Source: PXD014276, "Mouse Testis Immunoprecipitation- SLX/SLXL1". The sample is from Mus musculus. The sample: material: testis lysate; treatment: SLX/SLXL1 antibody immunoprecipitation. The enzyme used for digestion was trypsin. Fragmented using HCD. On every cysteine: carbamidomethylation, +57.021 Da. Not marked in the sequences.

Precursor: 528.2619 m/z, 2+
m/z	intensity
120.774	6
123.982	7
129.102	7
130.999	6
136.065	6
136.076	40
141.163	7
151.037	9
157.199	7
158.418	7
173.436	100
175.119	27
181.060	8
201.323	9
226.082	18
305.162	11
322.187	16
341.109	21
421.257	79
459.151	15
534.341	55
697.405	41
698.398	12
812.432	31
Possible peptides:
* ENDYIVFR [99%]
Modifications: none; Molecular formula: C48H70N12O15; Theoretical neutral mass: 1054.5084 Da; Precursor error: +0.8 ppm; Bonds covered: 6 of 7; Observed mass: 1054.509 Da; Order not fixed by the main ion series: E1-N2
Fragment annotation:
421.257,y3
534.341,y4
697.405,y5
136.076,imm(Y)
812.432,y6
175.119,y1
341.109,b3-18
226.082,b2-18
322.187,y2
305.162,y2-17